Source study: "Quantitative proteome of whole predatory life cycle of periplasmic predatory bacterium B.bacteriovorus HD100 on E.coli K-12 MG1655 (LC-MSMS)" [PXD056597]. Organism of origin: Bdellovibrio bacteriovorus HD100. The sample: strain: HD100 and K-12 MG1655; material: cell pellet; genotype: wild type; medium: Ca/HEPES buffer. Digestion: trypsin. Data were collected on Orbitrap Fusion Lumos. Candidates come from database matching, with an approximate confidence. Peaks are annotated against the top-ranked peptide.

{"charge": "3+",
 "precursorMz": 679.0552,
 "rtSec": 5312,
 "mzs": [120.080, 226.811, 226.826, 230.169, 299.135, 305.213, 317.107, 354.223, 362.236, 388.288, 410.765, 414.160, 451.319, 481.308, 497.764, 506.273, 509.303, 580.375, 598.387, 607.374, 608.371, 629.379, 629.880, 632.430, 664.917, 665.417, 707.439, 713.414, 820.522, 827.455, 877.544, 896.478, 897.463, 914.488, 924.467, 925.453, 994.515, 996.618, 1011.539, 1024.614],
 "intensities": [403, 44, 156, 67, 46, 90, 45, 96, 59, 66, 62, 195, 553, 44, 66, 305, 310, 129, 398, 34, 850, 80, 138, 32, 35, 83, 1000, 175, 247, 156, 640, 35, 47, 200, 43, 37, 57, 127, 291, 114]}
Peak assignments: 451.32 -> y1 +K(tmtpro), 598.39 -> y2 +F, 713.41 -> y3 +D, 827.46 -> y4 +N, 914.49 -> y5 +S, 1011.54 -> y6 +P, 506.27 -> y6²⁺, 362.24 -> b1 +(tmtpro)-G, 509.30 -> b2 +F, 608.37 -> b3 +V, 707.44 -> b4 +V, 820.52 -> b5 +L, 877.54 -> b6 +G, 1024.61 -> b7 +F, 896.48 -> y5-H2O, 897.46 -> y5-NH3, 994.52 -> y6-NH3, 497.76 -> y6-NH3²⁺, 481.31 -> a2, 580.38 -> a3, 996.62 -> a7, 299.14 -> int PSN, 317.11 -> int SND, 414.16 -> int PSND, 120.08 -> immonium F, 305.21 -> cleaved tag
Best candidate: (tmtpro)-GFVVLGFPSNDFK(tmtpro) 0.99
Modified residues: a TMTpro tag on the N-terminus and a TMTpro tag on K13 | Formula: C85[13C]14H149N17[15N]4O24 | Calculated monoisotopic mass: 2034.1435 Da | Precursor error: +0.1 ppm | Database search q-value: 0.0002 | Protein match: Glutathione peroxidase (bsaA, Q6MLR0) | Position in protein: 111-123